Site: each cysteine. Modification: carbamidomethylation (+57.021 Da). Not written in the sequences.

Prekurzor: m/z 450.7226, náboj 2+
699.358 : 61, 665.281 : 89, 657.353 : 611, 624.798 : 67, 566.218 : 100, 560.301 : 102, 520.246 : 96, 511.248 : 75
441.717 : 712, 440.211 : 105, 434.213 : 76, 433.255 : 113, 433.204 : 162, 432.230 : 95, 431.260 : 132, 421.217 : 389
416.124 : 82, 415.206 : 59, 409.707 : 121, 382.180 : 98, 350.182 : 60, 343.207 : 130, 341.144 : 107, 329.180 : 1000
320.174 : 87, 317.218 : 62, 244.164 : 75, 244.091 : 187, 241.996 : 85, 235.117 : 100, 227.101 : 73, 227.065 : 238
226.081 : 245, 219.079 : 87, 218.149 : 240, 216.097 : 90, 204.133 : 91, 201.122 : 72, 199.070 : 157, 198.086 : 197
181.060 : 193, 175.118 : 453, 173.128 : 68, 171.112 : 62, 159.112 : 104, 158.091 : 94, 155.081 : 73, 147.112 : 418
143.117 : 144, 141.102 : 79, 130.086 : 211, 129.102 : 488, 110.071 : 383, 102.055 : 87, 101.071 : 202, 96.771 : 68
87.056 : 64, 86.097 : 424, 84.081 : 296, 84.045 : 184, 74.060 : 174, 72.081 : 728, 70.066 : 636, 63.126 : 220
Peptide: QDPENVAK (99%)
Calculated monoisotopic mass: 899.4349 Da | Matched intensity: 62% | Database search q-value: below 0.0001
Assigned peaks: {"147.11": "y1", "218.15": "y2", "317.22": "y3", "431.26": "y4", "560.30": "y5", "657.35": "y6", "329.18": "y6^2", "244.09": "b2", "341.14": "b3", "129.10": "y1-H2O", "130.09": "y1-NH3", "201.12": "y2-NH3", "320.17": "y6-H2O^2", "226.08": "b2-H2O", "227.07": "b2-NH3", "566.22": "b5-H2O", "665.28": "b6-H2O", "101.07": "a1", "216.10": "a2", "441.72": "precursor-H2O^2", "143.12": "int VA-CO", "171.11": "int VA", "227.10": "int PE", "440.21": "int PENV", "511.25": "int PENVA", "70.07": "imm P", "72.08": "imm V", "84.05": "imm E-H2O", "84.08": "imm K-NH3", "87.06": "imm N", "102.06": "imm E"}

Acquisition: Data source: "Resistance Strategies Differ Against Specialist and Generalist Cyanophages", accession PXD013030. The protease here was trypsin. Instrument = Q Exactive; fragmentation = HCD.